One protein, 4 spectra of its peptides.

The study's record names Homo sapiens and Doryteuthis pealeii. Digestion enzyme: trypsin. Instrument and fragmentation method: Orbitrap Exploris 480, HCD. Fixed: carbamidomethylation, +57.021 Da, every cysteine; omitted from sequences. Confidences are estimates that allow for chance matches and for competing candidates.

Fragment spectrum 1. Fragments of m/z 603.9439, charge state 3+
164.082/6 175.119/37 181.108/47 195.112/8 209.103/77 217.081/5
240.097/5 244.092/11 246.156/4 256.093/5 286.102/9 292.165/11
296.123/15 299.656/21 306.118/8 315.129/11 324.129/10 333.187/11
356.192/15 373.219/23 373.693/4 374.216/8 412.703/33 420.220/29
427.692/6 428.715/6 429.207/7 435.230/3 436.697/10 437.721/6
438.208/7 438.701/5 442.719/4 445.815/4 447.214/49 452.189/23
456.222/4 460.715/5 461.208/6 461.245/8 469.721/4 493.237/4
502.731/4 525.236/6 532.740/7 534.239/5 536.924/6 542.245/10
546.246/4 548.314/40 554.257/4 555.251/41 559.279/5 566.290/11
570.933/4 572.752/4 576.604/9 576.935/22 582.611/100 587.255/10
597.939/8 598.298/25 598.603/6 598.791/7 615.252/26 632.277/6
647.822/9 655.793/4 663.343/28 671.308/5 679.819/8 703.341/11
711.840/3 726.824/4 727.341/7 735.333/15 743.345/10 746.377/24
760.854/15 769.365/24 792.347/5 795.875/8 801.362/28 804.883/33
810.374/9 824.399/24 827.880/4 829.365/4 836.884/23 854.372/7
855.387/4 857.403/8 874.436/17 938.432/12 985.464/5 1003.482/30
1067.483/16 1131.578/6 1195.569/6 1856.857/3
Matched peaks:
m/z 175.119: y1 +R
m/z 246.156: y2 +A
m/z 333.187: y3 +S
m/z 420.220: y4 +S
m/z 548.314: y5 +K
m/z 663.343: y6 +D
m/z 810.374: y7 +M[Oxidation]
m/z 938.432: y8 +Q
m/z 469.721: y8(2+)
m/z 1067.483: y9 +E
m/z 534.239: y9(2+)
m/z 1195.569: y10 +K
m/z 679.819: y11(2+) +Y
m/z 801.362: y13(2+) +DQ
m/z 836.884: y14(2+) +A
m/z 209.103: b2 +HA
m/z 324.129: b3 +D
m/z 452.189: b4 +Q
m/z 615.252: b5 +Y
m/z 743.345: b6 +K
m/z 436.697: b7(2+) +E
m/z 746.377: y7-CH4SO
m/z 874.436: y8-CH4SO
m/z 437.721: y8-CH4SO(2+)
m/z 460.715: y8-H2O(2+)
m/z 461.208: y8-NH3(2+)
m/z 1003.482: y9-CH4SO
m/z 525.236: y9-H2O(2+)
m/z 1131.578: y10-CH4SO
m/z 647.822: y11-CH4SO(2+)
m/z 671.308: y11-NH3(2+)
m/z 735.333: y12-NH3(2+)
m/z 769.365: y13-CH4SO(2+)
m/z 804.883: y14-CH4SO(2+)
m/z 827.880: y14-H2O(2+)
m/z 306.118: b3-H2O
m/z 854.372: b7-H2O
m/z 427.692: b7-H2O(2+)
m/z 181.108: a2
m/z 587.255: a5
m/z 582.611: precursor-CH4SO(3+)
m/z 597.939: precursor-H2O(3+)
m/z 244.092: int(DQ)
m/z 292.165: int(YK)
m/z 315.129: int(ADQ)
Peptide: HADQYKEQM[Oxidation]DKSSAR (confidence 99%)

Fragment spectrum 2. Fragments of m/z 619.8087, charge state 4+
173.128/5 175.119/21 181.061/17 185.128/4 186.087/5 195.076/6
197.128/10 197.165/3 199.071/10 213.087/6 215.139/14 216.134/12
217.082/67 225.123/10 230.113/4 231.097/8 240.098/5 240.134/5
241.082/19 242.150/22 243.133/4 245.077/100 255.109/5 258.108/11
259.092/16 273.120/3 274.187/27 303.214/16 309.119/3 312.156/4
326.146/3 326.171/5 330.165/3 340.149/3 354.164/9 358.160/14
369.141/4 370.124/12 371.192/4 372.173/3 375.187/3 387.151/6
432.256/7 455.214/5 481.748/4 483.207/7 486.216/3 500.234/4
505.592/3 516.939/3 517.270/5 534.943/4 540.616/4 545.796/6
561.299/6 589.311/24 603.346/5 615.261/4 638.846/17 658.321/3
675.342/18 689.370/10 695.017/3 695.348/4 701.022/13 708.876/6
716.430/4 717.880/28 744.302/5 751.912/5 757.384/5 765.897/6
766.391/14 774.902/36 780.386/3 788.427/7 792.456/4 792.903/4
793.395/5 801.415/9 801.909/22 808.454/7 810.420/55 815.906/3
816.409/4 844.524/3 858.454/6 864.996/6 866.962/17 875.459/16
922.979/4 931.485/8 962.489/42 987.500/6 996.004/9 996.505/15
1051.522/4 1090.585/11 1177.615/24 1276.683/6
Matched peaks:
m/z 175.119: y1 +R
m/z 303.214: y2 +K
m/z 432.256: y3 +E
m/z 561.299: y4 +E
m/z 675.342: y5 +N
m/z 788.427: y6 +L
m/z 875.459: y7 +S
m/z 962.489: y8 +S
m/z 481.748: y8(2+)
m/z 1090.585: y9 +K
m/z 545.796: y9(2+)
m/z 1177.615: y10 +S
m/z 589.311: y10(2+)
m/z 1276.683: y11 +V
m/z 638.846: y11(2+)
m/z 689.370: y12(2+) +T
m/z 717.880: y13(2+) +G
m/z 774.902: y14(2+) +N
m/z 516.939: y14(3+)
m/z 810.420: y15(2+) +A
m/z 540.616: y15(3+)
m/z 866.962: y16(2+) +I
m/z 931.485: y17(2+) +E
m/z 996.004: y18(2+) +E
m/z 245.077: b2 +DE
m/z 358.160: b3 +L
m/z 486.216: b4 +Q
m/z 615.261: b5 +E
m/z 744.302: b6 +E
m/z 658.321: y5-NH3
m/z 708.876: y13-H2O(2+)
m/z 765.897: y14-H2O(2+)
m/z 766.391: y14-NH3(2+)
m/z 801.415: y15-H2O(2+)
m/z 801.909: y15-NH3(2+)
m/z 858.454: y16-NH3(2+)
m/z 922.979: y17-NH3(2+)
m/z 987.500: y18-NH3(2+)
m/z 1051.522: y19-NH3(2+)
m/z 340.149: b3-H2O
m/z 217.082: a2
m/z 330.165: a3
m/z 185.128: int(IA)
m/z 186.087: int(AN)
m/z 215.139: int(EL-CO)
m/z 216.134: int(SK)
m/z 225.123: int(EL-H2O)
m/z 230.113: int(QE-CO)
m/z 231.097: int(EE-CO)
m/z 240.098: int(QE-H2O)
m/z 241.082: int(EE-H2O)
m/z 242.150: int(LQ)
m/z 243.133: int(EL)
m/z 255.109: int(NGT-H2O)
m/z 258.108: int(QE)
m/z 259.092: int(EE)
m/z 273.120: int(NGT)
m/z 354.164: int(EEI-H2O)
m/z 369.141: int(QEE-H2O)
m/z 371.192: int(ELQ)
m/z 372.173: int(EEI)
m/z 387.151: int(QEE)
m/z 500.234: int(ELQE)
m/z 517.270: y14(3+) iso1
m/z 996.505: y18(2+) iso1
Peptide: DELQEEIANGTVSKSSLNEEKR (confidence 99%)

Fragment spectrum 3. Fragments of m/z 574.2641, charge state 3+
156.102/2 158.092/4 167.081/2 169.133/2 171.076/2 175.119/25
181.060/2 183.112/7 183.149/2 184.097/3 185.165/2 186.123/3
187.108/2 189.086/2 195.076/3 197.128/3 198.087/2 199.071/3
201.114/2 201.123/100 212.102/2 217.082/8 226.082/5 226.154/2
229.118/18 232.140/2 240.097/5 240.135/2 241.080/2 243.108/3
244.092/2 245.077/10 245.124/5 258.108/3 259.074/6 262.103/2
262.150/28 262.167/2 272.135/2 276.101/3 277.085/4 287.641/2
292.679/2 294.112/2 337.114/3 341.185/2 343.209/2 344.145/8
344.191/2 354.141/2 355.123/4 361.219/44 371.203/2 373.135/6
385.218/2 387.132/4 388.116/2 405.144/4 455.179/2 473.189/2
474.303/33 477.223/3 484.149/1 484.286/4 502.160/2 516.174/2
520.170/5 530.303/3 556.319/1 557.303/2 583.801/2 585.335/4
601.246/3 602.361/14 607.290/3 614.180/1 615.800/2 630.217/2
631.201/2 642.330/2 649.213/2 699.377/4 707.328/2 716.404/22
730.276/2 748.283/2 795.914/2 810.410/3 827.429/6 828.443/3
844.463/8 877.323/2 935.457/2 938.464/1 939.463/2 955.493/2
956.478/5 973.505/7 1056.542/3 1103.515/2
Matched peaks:
m/z 175.119: y1 +R
m/z 262.150: y2 +S
m/z 361.219: y3 +V
m/z 474.303: y4 +I
m/z 602.361: y5 +Q
m/z 716.404: y6 +N
m/z 844.463: y7 +Q
m/z 973.505: y8 +E
m/z 229.118: b2 +DL
m/z 344.145: b3 +D
m/z 473.189: b4 +E
m/z 601.246: b5 +Q
m/z 748.283: b6 +M[Oxidation]
m/z 877.323: b7 +E
m/z 158.092: y1-NH3
m/z 245.124: y2-NH3
m/z 343.209: y3-H2O
m/z 344.191: y3-NH3
m/z 585.335: y5-NH3
m/z 292.679: y5-H2O(2+)
m/z 699.377: y6-NH3
m/z 827.429: y7-NH3
m/z 955.493: y8-H2O
m/z 956.478: y8-NH3
m/z 1056.542: y9-CH4SO
m/z 1103.515: y9-NH3
m/z 615.800: y10-H2O(2+)
m/z 455.179: b4-H2O
m/z 730.276: b6-H2O
m/z 201.123: a2
m/z 187.108: int(VS)
m/z 217.082: int(DE-CO)
m/z 240.097: int(EQ-H2O)
m/z 243.108: int(QN)
m/z 245.077: int(DE)
m/z 258.108: int(EQ)
m/z 259.074: int(M[Oxidation]E-H2O)
m/z 276.101: int(QM[Oxidation])
m/z 277.085: int(M[Oxidation]E)
m/z 355.123: int(DEQ-H2O)
m/z 373.135: int(DEQ)
m/z 387.132: int(EQM[Oxidation]-H2O)
m/z 405.144: int(EQM[Oxidation])
m/z 520.170: int(DEQM[Oxidation])
Peptide: DLDEQM[Oxidation]EQNQIVSR (confidence 99%)

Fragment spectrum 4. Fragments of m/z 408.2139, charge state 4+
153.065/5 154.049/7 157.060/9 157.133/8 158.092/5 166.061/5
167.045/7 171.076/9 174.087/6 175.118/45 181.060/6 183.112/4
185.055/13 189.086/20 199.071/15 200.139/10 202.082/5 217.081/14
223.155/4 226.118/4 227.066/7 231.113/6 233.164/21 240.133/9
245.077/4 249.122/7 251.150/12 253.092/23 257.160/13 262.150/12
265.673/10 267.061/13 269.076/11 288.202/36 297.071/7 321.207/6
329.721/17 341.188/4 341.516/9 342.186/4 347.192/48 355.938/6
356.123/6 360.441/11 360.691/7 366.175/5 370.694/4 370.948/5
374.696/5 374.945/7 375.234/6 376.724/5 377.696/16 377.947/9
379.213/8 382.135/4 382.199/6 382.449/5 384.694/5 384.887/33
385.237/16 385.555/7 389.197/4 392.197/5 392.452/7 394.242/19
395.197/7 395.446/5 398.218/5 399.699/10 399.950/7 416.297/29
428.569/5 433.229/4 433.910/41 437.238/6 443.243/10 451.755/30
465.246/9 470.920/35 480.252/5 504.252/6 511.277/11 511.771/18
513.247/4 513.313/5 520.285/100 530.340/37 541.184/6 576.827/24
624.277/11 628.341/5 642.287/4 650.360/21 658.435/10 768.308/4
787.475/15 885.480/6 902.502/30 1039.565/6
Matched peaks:
m/z 175.118: y1 +R
m/z 288.202: y2 +L
m/z 416.297: y3 +K
m/z 530.340: y4 +N
m/z 265.673: y4(2+)
m/z 658.435: y5 +K
m/z 329.721: y5(2+)
m/z 787.475: y6 +E
m/z 394.242: y6(2+)
m/z 902.502: y7 +D
m/z 451.755: y7(2+)
m/z 1039.565: y8 +H
m/z 520.285: y8(2+)
m/z 347.192: y8(3+)
m/z 576.827: y9(2+) +L
m/z 384.887: y9(3+)
m/z 650.360: y10(2+) +F
m/z 433.910: y10(3+)
m/z 202.082: b2 +NS
m/z 158.092: y1-NH3
m/z 200.139: y3-NH3(2+)
m/z 513.313: y4-NH3
m/z 257.160: y4-NH3(2+)
m/z 321.207: y5-NH3(2+)
m/z 385.237: y6-H2O(2+)
m/z 885.480: y7-NH3
m/z 443.243: y7-NH3(2+)
m/z 511.277: y8-H2O(2+)
m/z 511.771: y8-NH3(2+)
m/z 185.055: b2-NH3
m/z 174.087: a2
m/z 189.086: int(SE-CO)
m/z 199.071: int(SE-H2O)
m/z 217.081: int(SE)
m/z 223.155: int(LH-CO)
m/z 227.066: int(DE-H2O)
m/z 245.077: int(DE)
m/z 251.150: int(LH)
m/z 253.092: int(HD)
m/z 366.175: int(LHD)
m/z 382.135: int(HDE)
m/z 398.218: int(FLH)
m/z 513.247: int(FLHD)
Peptide: NSEFLHDEKNKLR (confidence 99%)

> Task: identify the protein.
Non-muscle myosin II heavy chain (Q8SWQ7, Doryteuthis pealeii).